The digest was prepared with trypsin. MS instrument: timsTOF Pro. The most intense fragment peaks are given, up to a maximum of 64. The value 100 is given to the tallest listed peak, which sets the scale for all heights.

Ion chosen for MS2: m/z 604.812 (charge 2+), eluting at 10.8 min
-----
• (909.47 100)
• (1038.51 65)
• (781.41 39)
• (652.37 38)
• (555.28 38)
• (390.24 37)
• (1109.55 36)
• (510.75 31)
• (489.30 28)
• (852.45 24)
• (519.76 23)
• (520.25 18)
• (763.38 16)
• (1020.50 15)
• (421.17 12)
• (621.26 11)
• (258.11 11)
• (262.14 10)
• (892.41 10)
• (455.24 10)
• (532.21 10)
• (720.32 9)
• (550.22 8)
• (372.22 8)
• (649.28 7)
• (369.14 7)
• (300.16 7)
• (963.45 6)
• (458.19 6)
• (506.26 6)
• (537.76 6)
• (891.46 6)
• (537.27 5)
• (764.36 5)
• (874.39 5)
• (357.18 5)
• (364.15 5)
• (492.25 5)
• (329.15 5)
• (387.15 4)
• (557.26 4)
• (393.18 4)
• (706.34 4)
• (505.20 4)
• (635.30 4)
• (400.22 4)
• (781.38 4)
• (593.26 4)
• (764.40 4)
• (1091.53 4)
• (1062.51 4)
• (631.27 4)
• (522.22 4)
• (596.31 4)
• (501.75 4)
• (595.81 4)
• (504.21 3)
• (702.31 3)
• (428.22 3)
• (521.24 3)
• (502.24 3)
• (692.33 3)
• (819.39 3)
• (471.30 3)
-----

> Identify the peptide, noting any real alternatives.
#1 VAEGAEYVKDK (prob. 99%)

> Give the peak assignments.
258.11 is internal AEG, 262.14 is y2, 300.16 is b3, 329.15 is internal AEGA, 357.18 is b4, 364.15 is internal AEY, 372.22 is y3-H2O, 387.15 is internal EGAE, 390.24 is y3, 400.22 is a5, 421.17 is internal GAEY, 428.22 is b5, 455.24 is y8^2, 471.30 is y4-H2O, 489.30 is y4, 506.26 is internal YVKD, 510.75 is y9-H2O^2, 519.76 is y9^2, 555.28 is y10^2, 557.26 is b6, 595.81 is precursor-H2O^2, 596.31 is precursor-H2O^2 M+1, 652.37 is y5, 692.33 is a7, 702.31 is b7-H2O, 720.32 is b7, 781.41 is y6, 819.39 is b8, 852.45 is y7, 891.46 is y8-H2O, 909.47 is y8, 1020.50 is y9-H2O, 1038.51 is y9, 1062.51 is b10, 1091.53 is y10-H2O, 1109.55 is y10

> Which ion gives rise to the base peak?
The signal at m/z 909.47 is annotated y8: the last 8 residues (GAEYVKDK), charge 1+.